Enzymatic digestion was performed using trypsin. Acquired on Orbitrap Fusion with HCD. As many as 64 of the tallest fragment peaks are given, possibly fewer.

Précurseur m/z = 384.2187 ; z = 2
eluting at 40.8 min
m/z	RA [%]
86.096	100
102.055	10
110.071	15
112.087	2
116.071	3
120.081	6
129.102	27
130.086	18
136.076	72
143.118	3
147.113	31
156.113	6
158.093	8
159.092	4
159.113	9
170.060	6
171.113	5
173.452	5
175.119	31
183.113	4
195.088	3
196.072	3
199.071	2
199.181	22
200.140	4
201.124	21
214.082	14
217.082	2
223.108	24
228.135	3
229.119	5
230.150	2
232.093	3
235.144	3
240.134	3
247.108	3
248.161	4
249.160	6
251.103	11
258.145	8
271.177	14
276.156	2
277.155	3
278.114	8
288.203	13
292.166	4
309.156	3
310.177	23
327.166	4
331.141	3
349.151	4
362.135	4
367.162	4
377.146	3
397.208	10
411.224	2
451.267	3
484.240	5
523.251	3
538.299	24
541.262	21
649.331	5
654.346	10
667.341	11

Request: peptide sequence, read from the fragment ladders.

The precursor is at m/z 384.2187, its charge is 2+, and its neutral mass is 766.423 Da.

Beginning at water plus a proton (19.018), read the y ions from the C-terminus:
y1 147.113: +128.095 = K
y2 310.177: +163.064 = Y
y3 397.208: +87.031 = S
y4 484.240: +87.032 = S
y5 541.262: +57.022 = G
y6 654.346: +113.084 = L/I
Last y ion to whole peptide (MH+): 113.08 = L/I

Match: ILGSSYK, calculated mass 766.423 Da. The masses do not tell L from I, so that choice is not read from the ladders.

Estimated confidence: near certain
Annotation:
- 86.10: immonium L/I
- 129.10: y1-18
- 130.09: y1-17
- 136.08: immonium Y
- 143.12: internal-LG-28
- 147.11: y1
- 171.11: internal-LG
- 199.18: a2
- 214.08: internal-GSS-18
- 223.11: internal-SY-28
- 232.09: internal-GSS
- 240.13: internal-LGS-18
- 251.10: internal-SY
- 258.15: internal-LGS
- 292.17: y2-18
- 310.18: y2
- 397.21: y3
- 484.24: y4
- 523.25: y5-18
- 541.26: y5
- 654.35: y6